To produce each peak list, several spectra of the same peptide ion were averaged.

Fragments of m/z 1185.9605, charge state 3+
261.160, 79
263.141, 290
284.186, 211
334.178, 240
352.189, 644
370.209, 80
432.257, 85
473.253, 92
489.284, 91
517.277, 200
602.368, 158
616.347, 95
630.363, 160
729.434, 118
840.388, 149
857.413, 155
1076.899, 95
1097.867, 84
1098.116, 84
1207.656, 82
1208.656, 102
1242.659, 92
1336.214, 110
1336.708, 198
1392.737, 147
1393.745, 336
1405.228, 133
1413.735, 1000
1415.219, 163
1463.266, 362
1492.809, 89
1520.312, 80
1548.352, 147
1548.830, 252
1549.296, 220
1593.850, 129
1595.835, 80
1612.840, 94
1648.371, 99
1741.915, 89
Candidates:
- LFAGAGIVPASSPLGEWRETGVKLSTMLN[Deamidated]VFGLH	toss-up
Annotation:
261.160, 79 = b2
263.141, 290 = ?
284.186, 211 = ?
334.178, 240 = ?
352.189, 644 = ?
370.209, 80 = ?
432.257, 85 = ?
473.253, 92 = y4
489.284, 91 = a6
517.277, 200 = b6
602.368, 158 = a7
616.347, 95 = ?
630.363, 160 = b7
729.434, 118 = b8
840.388, 149 = ?
857.413, 155 = ?
1076.899, 95 = ?
1097.867, 84 = ?
1098.116, 84 = ?
1207.656, 82 = ?
1208.656, 102 = ?
1242.659, 92 = ?
1336.214, 110 = ?
1336.708, 198 = ?
1392.737, 147 = ?
1393.745, 336 = ?
1405.228, 133 = y26-18^2
1413.735, 1000 = ?
1415.219, 163 = ?
1463.266, 362 = ?
1492.809, 89 = b29^2
1520.312, 80 = y28^2
1548.352, 147 = ?
1548.830, 252 = y29^2
1549.296, 220 = ?
1593.850, 129 = ?
1595.835, 80 = ?
1612.840, 94 = y31^2
1648.371, 99 = y32^2
1741.915, 89 = ?

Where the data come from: The biological source of the sample is Escherichia coli. Precursors were fragmented using HCD.